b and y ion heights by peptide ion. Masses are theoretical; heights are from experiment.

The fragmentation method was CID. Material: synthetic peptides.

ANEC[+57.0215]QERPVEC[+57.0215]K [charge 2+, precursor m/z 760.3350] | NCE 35
307.143=40 = y2+,
315.130=7 = b3+,
436.186=7 = y3+,
444.685=3 = b7++,
459.229=1 = y7++,
475.161=5 = b4+,
535.254=5 = y4+,
542.746=4 = b9++,
603.219=37 = b5+,
607.267=3 = b10++,
632.307=55 = y5+,
667.795=25 = y10++,
687.282=9 = b11++,
724.816=21 = y11++,
732.262=9 = b6+,
788.408=47 = y6+,
888.363=52 = b7+,
917.451=17 = y7+,
985.416=2 = b8+,
1045.510=16 = y8+,
1084.484=41 = b9+,
1205.540=3 = y9+,
1213.527=100 = b10+,
1334.583=2 = y10+,
1373.557=14 = b11+

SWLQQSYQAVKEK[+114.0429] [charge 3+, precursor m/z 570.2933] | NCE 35
261.156=5 = y1+,
274.119=48 = b2+,
309.184=2 = y4++,
344.703=3 = y5++,
387.203=13 = b3+,
390.198=4 = y2+,
408.732=7 = y6++,
490.264=6 = y7++,
515.261=9 = b4+,
518.293=25 = y3+,
533.780=17 = y8++,
597.809=19 = y9++,
617.362=29 = y4+,
643.320=9 = b5+,
660.341=1 = b11++,
661.839=34 = y10++,
688.399=37 = y5+,
718.381=100 = y11++,
724.862=4 = b12++,
730.352=9 = b6+,
816.457=13 = y6+,
893.415=5 = b7+,
1021.474=2 = b8+,
1092.511=3 = b9+,
1191.579=1 = b10+

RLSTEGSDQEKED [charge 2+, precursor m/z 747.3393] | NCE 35
270.192=1 = b2+,
357.224=2 = b3+,
391.182=9 = y3+,
423.701=2 = b8++,
458.272=4 = b4+,
520.225=4 = y4+,
552.252=5 = b10++,
569.231=2 = y10++,
587.315=19 = b5+,
612.747=2 = y11++,
616.299=8 = b11++,
644.336=7 = b6+,
648.284=7 = y5+,
669.289=9 = y12++,
680.821=100 = b12++,
731.368=9 = b7+,
846.395=42 = b8+,
907.364=11 = y8+,
974.454=21 = b9+,
1103.496=50 = b10+,
1224.486=1 = y11+,
1231.591=5 = b11+,
1337.570=2 = y12+

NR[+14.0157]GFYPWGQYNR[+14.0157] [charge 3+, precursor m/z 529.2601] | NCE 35
171.598=2 = b3++,
189.135=6 = y1+,
233.624=2 = y3++,
245.132=1 = b4++,
285.167=5 = b2+,
297.653=3 = y4++,
303.178=8 = y2+,
326.664=13 = b5++,
342.188=2 = b3+,
375.190=25 = b6++,
419.204=6 = y6++,
466.241=28 = y3+,
467.730=60 = y7++,
468.230=100 = b7++,
489.257=12 = b4+,
496.741=37 = b8++,
549.262=5 = y8++,
560.770=23 = b9++,
594.299=18 = y4+,
622.796=2 = y9++,
642.301=16 = b10++,
651.321=65 = y5+,
652.320=58 = b5+,
699.323=5 = b11++,
736.365=1 = y11++,
749.373=2 = b6+,
837.400=9 = y6+,
934.453=4 = y7+,
935.452=9 = b7+,
992.474=1 = b8+

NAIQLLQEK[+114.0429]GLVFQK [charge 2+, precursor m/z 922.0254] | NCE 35
275.171=2 = y2+,
299.171=15 = b3+,
422.240=75 = y3+,
427.230=17 = b4+,
467.279=4 = y7++,
521.308=51 = y4+,
531.801=5 = y8++,
540.314=25 = b5+,
576.822=4 = b9++,
595.830=6 = y9++,
605.333=2 = b10++,
634.392=22 = y5+,
652.372=8 = y10++,
653.398=29 = b6+,
661.875=8 = b11++,
691.414=90 = y6+,
708.914=8 = y11++,
711.409=6 = b12++,
772.943=41 = y12++,
781.457=14 = b7+,
784.943=4 = b13++,
829.485=51 = y13++,
848.973=12 = b14++,
865.004=100 = y14++,
910.499=22 = b8+,
933.552=43 = y7+,
1062.594=48 = y8+,
1152.637=29 = b9+,
1190.653=69 = y9+,
1209.659=8 = b10+,
1303.737=61 = y10+,
1322.743=27 = b11+,
1416.821=33 = y11+,
1421.811=64 = b12+,
1544.880=23 = y12+,
1568.880=20 = b13+,
1657.964=2 = y13+,
1696.938=6 = b14+

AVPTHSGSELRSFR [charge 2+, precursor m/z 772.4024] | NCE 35
322.187=1 = y2+,
409.219=6 = y3+,
506.272=2 = b5+,
565.320=2 = y4+,
588.299=9 = y10++,
593.304=1 = b6+,
638.823=2 = y11++,
650.326=1 = b7+,
678.405=44 = y5+,
687.350=100 = y12++,
736.884=4 = y13++,
737.358=5 = b8+,
866.400=5 = b9+,
894.479=1 = y7+,
951.501=4 = y8+,
979.484=3 = b10+,
1038.533=5 = y9+,
1135.585=3 = b11+,
1369.686=7 = b13+,
1373.692=2 = y12+

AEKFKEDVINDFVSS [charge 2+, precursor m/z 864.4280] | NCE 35
329.182=2 = b3+,
439.219=4 = y4+,
476.250=25 = b4+,
530.787=2 = b9++,
554.246=2 = y5+,
587.809=2 = b10++,
604.345=9 = b5+,
645.322=14 = b11++,
668.289=24 = y6+,
718.856=31 = b12++,
733.388=11 = b6+,
764.388=18 = y13++,
768.391=100 = b13++,
781.373=12 = y7+,
811.907=48 = b14++,
828.909=2 = y14++,
848.415=19 = b7+,
880.441=3 = y8+,
947.483=51 = b8+,
995.468=2 = y9+,
1060.567=67 = b9+,
1124.511=3 = y10+,
1174.610=16 = b10+,
1252.606=6 = y11+,
1289.637=25 = b11+,
1399.674=8 = y12+,
1436.706=8 = b12+,
1535.774=2 = b13+

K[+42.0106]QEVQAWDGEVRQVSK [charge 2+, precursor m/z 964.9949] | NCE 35
299.171=6 = b2+,
333.213=2 = y3+,
428.214=14 = b3+,
461.272=2 = y4+,
509.270=2 = y9++,
527.282=11 = b4+,
617.373=10 = y5+,
637.828=2 = y11++,
655.341=6 = b5+,
716.441=17 = y6+,
726.378=9 = b6+,
734.863=2 = b12++,
751.392=3 = y13++,
798.892=4 = b13++,
815.913=5 = y14++,
845.484=2 = y7+,
848.426=6 = b14++,
879.942=2 = y15++,
891.942=6 = b15++,
902.505=100 = y8+,
912.457=7 = b7+,
1017.532=20 = y9+,
1027.484=33 = b8+,
1084.506=1 = b9+,
1203.612=25 = y10+,
1213.548=4 = b10+,
1274.649=30 = y11+,
1312.617=3 = b11+,
1402.707=16 = y12+,
1468.718=5 = b12+,
1501.776=11 = y13+,
1596.776=4 = b13+,
1630.818=7 = y14+,
1695.845=8 = b14+,
1782.877=2 = b15+